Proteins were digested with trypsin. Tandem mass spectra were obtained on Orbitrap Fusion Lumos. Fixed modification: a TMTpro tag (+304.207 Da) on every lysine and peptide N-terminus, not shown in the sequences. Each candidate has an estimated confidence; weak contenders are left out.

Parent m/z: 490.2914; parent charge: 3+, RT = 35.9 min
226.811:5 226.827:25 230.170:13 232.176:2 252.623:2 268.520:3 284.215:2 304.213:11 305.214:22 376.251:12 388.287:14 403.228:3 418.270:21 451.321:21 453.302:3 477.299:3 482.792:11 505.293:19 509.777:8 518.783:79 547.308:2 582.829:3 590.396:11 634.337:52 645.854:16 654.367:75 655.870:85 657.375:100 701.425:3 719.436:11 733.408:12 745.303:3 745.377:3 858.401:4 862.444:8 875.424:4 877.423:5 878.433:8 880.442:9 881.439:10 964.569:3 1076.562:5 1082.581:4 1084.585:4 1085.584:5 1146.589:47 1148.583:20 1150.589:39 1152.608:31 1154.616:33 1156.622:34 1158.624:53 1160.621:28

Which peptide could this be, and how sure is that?
1. AEEVERK [confident]

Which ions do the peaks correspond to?
451.321 y1 +K; 304.213 y2++ +R; 418.270 y4++ +VE; 964.569 y5 +E; 482.792 y5++; 547.308 y6++ +E; 376.251 b1 +A; 505.293 b2 +E; 634.337 b3 +E; 733.408 b4 +V; 862.444 b5 +E; 509.777 b6++ +R; 590.396 y2-NH3; 719.436 y3-NH3; 477.299 a2; 305.214 intact tag

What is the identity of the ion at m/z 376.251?
The peak at m/z 376.251 is assigned to b1, which represents the first residue (A), charge 1+.

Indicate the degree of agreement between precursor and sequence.
Using the theoretical m/z of 490.2920, one obtains an error of -1.3 ppm.